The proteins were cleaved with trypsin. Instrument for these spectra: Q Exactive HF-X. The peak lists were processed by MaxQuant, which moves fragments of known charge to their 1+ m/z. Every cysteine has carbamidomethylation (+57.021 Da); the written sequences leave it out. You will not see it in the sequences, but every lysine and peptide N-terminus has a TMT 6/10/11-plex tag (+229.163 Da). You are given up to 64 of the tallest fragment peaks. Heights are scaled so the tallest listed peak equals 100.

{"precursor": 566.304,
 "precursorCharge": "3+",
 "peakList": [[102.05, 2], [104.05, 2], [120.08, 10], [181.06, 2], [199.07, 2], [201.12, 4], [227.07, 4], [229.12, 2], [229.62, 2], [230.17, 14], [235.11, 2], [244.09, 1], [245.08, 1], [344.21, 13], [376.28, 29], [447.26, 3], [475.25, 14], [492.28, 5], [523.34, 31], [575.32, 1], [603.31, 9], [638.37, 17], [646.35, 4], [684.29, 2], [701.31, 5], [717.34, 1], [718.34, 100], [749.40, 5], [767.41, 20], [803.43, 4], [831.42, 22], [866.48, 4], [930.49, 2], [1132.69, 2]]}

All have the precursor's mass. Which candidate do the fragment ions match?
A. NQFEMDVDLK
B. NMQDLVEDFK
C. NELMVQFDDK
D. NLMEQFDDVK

Final answer: B, NMQDLVEDFK.

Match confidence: very high
Ions assigned: 102.05 is Imm-E, 104.05 is Imm-M, 120.08 is Imm-F, 201.12 is internal DL-CO, 227.07 is internal ED-H2O, 229.12 is internal DL, 230.17 is intact tag, 244.09 is internal QD, 245.08 is internal ED, 344.21 is b1, 376.28 is y1, 447.26 is a2, 475.25 is b2, 523.34 is y2, 575.32 is a3, 603.31 is b3, 638.37 is y3, 701.31 is b4-NH3, 718.34 is b4, 749.40 is y4-H2O, 767.41 is y4, 803.43 is a5, 831.42 is b5, 866.48 is y5, 930.49 is b6